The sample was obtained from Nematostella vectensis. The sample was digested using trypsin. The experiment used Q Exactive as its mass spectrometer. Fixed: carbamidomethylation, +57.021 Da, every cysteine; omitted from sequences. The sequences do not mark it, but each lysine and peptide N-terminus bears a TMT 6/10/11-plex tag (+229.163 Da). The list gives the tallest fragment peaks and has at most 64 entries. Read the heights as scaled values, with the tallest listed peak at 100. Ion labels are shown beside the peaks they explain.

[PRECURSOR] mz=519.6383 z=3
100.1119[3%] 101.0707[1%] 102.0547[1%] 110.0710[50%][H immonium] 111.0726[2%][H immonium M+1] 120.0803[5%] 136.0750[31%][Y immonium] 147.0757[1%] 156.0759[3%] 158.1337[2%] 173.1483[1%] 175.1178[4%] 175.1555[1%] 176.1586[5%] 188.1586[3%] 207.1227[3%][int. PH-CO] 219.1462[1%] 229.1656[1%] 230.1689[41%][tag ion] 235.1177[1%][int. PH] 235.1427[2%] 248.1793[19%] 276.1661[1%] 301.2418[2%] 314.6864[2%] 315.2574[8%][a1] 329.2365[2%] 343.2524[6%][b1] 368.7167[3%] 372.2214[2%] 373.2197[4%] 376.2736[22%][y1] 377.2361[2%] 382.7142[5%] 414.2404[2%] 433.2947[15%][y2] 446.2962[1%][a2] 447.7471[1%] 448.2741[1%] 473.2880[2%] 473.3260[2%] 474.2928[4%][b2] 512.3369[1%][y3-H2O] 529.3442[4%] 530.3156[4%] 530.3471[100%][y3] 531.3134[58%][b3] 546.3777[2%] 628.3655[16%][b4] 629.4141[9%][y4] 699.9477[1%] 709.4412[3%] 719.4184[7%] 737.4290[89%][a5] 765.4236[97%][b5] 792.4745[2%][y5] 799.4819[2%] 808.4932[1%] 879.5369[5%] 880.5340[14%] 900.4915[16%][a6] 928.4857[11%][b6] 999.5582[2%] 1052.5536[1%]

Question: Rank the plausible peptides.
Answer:
  IMGPHYVPGK	very high, 99%

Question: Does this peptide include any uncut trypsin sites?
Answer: The peptide contains none.

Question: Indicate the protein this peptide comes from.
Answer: Tr-type G domain-containing protein (NEMVEDRAFT_v1g162182, A7RSB9), residues 401 to 410.